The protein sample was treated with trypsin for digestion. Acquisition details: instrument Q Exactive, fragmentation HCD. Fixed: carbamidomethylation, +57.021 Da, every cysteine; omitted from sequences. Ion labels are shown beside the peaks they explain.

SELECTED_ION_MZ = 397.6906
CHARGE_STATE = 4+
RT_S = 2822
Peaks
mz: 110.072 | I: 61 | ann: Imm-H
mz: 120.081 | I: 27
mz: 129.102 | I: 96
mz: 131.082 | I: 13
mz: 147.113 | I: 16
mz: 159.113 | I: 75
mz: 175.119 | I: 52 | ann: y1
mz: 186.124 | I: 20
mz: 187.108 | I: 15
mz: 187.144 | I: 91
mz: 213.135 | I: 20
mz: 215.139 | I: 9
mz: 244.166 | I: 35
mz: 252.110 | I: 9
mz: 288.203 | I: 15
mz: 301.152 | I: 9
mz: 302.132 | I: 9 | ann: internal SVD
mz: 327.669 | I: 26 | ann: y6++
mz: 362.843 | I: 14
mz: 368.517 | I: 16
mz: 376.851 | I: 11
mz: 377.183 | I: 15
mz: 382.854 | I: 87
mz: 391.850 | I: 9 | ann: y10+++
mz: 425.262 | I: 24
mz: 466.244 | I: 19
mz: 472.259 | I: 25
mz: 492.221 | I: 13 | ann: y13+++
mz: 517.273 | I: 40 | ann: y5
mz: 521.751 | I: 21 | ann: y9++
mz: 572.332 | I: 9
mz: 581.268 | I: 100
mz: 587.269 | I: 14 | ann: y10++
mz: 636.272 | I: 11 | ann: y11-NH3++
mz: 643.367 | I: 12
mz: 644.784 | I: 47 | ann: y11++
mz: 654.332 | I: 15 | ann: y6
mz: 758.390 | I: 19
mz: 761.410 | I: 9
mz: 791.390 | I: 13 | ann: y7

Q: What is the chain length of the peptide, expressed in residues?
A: Length: 14 residues.

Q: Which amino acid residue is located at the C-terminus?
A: That is arginine (R).

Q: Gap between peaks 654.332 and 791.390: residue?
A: gap=137.058; residue=histidine (H); residue mass=137.059

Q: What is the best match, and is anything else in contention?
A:
#1 LSVDMHNHHGAVDR (confidence 0.99)
Probable co-eluting peptide: SCGKDAFHIR, charge 3, m/z 397.53; its peaks: y2 288.203, y3 425.262, y4 572.332, y5 643.367, y6 758.390